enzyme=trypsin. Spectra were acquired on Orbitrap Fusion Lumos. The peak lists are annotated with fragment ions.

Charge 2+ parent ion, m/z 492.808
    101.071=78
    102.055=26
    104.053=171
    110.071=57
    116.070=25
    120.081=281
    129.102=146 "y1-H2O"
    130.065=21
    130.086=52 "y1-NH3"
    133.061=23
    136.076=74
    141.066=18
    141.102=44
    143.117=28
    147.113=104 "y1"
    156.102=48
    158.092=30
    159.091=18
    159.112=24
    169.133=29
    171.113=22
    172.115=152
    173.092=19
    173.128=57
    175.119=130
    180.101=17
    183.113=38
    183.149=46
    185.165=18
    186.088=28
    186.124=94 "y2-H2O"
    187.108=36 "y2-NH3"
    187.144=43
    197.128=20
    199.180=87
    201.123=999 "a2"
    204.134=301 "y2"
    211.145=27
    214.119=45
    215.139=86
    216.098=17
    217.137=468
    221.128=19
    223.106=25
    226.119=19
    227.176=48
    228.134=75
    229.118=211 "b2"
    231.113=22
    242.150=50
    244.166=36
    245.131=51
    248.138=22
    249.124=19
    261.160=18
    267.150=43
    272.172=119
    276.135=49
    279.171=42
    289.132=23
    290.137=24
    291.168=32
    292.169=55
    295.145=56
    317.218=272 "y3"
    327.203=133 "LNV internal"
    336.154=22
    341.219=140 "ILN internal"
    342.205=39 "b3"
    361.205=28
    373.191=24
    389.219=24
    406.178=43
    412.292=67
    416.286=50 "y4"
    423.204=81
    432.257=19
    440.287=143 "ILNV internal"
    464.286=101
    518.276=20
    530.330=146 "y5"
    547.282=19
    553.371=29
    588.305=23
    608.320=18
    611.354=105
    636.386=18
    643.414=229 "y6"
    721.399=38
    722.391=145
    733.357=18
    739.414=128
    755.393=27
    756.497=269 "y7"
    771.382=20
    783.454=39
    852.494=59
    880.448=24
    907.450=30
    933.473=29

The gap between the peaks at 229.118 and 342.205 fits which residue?
The match is leucine or isoleucine (L/I): gap 113.087, residue mass 113.084.

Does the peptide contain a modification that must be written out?
No, none.

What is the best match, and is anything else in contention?
DIILNVIGK, 99%

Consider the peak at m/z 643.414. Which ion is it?
That's y6 at m/z 643.414, in other words the last 6 residues (LNVIGK), charge 1+.